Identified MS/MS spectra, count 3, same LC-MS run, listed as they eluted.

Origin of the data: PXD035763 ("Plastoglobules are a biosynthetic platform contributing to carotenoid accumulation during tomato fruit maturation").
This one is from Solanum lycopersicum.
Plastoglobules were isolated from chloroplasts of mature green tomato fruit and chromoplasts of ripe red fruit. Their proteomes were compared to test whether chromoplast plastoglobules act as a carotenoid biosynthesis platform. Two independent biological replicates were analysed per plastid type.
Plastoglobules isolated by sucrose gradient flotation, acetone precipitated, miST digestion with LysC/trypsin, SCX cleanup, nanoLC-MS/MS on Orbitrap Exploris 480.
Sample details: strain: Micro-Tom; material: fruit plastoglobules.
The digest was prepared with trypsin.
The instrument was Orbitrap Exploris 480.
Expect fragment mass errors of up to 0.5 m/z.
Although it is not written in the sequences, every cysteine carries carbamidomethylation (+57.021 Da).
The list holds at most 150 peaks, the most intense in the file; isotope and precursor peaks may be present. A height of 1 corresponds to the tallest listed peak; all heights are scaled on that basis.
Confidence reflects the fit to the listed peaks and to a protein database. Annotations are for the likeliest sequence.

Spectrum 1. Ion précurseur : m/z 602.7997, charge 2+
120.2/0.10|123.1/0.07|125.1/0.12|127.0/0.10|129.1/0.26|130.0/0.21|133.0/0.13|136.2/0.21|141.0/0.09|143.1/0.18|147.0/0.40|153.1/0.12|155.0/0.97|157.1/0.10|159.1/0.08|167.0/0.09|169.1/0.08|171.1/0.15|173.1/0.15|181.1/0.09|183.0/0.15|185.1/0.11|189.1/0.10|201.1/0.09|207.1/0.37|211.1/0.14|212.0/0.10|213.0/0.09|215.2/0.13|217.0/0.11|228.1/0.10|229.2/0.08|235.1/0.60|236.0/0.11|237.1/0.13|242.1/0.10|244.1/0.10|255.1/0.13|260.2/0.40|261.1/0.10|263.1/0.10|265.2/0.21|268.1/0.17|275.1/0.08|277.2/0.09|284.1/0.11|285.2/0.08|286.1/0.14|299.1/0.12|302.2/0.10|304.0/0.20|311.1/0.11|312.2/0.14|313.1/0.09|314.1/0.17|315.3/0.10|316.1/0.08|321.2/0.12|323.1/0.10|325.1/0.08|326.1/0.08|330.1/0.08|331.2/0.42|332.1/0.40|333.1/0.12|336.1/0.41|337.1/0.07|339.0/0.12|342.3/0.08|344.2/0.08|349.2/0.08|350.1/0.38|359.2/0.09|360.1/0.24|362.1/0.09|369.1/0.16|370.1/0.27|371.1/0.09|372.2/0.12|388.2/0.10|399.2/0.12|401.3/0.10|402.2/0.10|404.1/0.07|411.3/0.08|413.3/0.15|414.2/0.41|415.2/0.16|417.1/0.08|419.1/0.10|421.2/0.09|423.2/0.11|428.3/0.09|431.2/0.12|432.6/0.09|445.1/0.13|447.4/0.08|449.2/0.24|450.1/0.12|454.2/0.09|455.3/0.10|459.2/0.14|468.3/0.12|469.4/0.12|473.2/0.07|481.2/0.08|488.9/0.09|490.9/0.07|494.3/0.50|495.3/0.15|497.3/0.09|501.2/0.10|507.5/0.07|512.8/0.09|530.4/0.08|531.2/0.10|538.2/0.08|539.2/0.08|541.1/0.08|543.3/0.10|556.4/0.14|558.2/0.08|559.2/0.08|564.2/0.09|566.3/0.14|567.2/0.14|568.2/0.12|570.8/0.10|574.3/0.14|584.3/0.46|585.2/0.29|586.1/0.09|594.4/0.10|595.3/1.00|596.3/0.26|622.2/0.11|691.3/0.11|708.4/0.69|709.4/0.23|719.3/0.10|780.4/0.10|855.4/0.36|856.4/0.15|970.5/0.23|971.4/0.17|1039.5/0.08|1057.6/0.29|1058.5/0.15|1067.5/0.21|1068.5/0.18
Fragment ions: y1-H2O = 129.1; y1 = 147.0; a2 = 207.1; b2 = 235.1; y2 = 260.2; y3 = 331.2; b3 = 350.1; y4 = 494.3; y4 iso1 = 495.3; y5 = 595.3; y5 iso1 = 596.3; y6 = 708.4; y6 iso1 = 709.4; y7 = 855.4; y8 = 970.5; y8 iso1 = 971.4; y9-H2O = 1039.5; y9 = 1057.6
Sequence: M[+15.9949]SDFLTYALK - high, 99%
Theoretical neutral mass: 1203.5846 Da

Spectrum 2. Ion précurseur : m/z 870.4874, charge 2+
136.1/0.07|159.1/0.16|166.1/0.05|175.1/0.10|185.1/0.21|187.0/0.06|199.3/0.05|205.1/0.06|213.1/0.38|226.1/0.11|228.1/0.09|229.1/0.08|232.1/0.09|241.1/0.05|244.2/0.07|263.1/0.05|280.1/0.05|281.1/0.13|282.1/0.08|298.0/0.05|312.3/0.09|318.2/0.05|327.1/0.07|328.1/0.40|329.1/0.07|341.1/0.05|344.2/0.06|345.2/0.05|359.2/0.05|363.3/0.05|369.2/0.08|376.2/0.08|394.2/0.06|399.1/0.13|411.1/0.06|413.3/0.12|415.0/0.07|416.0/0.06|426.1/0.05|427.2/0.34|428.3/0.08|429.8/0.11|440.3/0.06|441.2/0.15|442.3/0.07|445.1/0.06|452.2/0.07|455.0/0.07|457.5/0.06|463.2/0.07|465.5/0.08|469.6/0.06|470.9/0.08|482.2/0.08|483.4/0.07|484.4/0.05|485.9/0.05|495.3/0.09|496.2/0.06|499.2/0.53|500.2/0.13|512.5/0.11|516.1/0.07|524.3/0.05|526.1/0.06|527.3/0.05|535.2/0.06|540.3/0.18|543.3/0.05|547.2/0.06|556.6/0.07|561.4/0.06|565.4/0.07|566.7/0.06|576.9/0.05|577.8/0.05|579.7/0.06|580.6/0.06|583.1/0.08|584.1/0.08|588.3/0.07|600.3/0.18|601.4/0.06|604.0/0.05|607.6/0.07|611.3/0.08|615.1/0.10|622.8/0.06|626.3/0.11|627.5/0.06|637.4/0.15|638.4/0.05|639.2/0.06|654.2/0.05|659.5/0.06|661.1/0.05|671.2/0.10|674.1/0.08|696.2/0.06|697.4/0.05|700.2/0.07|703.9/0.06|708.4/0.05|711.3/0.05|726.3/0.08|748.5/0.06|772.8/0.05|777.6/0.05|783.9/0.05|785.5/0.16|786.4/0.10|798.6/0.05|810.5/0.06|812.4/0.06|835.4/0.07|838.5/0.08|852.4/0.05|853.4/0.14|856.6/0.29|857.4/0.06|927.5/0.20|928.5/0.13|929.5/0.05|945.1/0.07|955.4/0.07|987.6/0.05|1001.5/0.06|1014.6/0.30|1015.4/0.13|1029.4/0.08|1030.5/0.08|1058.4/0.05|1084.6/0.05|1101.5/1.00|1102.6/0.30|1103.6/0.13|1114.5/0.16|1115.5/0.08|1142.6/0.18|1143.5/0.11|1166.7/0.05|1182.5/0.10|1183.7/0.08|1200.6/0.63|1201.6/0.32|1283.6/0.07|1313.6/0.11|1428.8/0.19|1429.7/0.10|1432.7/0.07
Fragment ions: y1 = 175.1; a2 = 185.1; b2 = 213.1; y2 = 232.1; b3 = 312.3; y3 = 345.2; a4 = 399.1; b4 = 427.2; b4 iso1 = 428.3; y5-NH3 = 482.2; y5 = 499.2; y5 iso1 = 500.2; b5 = 540.3; y6 = 600.3; y6 iso1 = 601.4; b7-H2O = 708.4; y8 or a8 = 785.5; y9-H2O = 838.5; y10 = 927.5; y10 iso1 = 928.5; y11 = 1014.6; y11 iso1 = 1015.4; y12 = 1101.5; y12 iso1 = 1102.6; y13 = 1200.6; y13 iso1 = 1201.6; y14 = 1313.6; y15 = 1428.8; y15 iso1 = 1429.7
Sequence: VLVDIVSSAANATPGLGR - high, 99%
Theoretical neutral mass: 1738.9577 Da

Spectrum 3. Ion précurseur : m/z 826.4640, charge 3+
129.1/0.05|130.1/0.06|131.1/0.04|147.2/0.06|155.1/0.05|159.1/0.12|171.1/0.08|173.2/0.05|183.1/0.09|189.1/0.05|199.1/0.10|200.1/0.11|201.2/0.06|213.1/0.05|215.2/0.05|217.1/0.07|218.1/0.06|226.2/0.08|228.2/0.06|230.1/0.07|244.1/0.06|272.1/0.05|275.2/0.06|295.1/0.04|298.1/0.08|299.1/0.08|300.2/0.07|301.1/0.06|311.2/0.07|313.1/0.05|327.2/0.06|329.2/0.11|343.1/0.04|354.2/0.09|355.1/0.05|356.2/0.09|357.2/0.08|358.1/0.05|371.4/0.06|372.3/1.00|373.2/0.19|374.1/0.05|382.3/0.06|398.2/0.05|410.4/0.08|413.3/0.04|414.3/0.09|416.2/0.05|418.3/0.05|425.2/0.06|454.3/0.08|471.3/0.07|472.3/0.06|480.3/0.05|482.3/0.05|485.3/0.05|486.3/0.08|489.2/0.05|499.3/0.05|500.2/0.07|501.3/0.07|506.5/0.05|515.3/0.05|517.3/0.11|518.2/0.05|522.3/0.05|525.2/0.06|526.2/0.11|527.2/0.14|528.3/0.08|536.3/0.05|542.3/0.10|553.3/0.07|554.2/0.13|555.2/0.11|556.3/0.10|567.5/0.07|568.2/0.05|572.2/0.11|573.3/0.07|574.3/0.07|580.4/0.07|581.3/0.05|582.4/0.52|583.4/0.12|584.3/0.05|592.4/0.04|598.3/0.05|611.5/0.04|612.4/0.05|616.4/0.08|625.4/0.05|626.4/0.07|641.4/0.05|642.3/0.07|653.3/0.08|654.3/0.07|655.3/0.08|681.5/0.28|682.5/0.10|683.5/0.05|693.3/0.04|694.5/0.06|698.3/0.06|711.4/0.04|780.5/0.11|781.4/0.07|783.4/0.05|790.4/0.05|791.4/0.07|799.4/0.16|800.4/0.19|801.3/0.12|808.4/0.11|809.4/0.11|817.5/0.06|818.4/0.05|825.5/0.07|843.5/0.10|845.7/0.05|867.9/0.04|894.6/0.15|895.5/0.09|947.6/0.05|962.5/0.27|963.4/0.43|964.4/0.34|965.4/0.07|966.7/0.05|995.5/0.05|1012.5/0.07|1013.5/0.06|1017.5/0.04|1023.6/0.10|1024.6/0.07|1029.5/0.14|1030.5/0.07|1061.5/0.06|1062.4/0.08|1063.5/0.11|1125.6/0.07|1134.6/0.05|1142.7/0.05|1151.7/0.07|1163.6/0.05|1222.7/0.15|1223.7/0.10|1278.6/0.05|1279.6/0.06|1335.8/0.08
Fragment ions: y1 = 147.2; immonium W = 159.1; b2-H2O = 171.1; b2 = 189.1; y2-H2O = 200.1; b3-H2O = 272.1; y3 = 275.2; y4-H2O = 354.2; y4 = 372.3; y4 iso1 = 373.2; b4 = 418.3; y5 = 485.3; b5-H2O = 499.3; b5-NH3 = 500.2; b5 = 517.3; b5 iso1 = 518.2; y6 = 582.4; y6 iso1 = 583.4; b6-H2O = 598.3; b6 = 616.4; y7 = 681.5; y7 iso1 = 682.5; b7-H2O = 711.4; y8 = 780.5; y8 iso1 = 781.4; b8 = 843.5; y9 = 894.6; y9 iso1 = 895.5; b9-NH3 = 1012.5; b9-NH3 iso1 = 1013.5; y10 = 1023.6; y10 iso1 = 1024.6; b9 = 1029.5; b10-NH3 = 1125.6; b10 = 1142.7; y11 = 1151.7; y12 = 1222.7; y12 iso1 = 1223.7; y13 = 1335.8
Sequence: TSTQVVLNWLIAQENVVPIPGAK - high, 98%
Theoretical neutral mass: 2476.3690 Da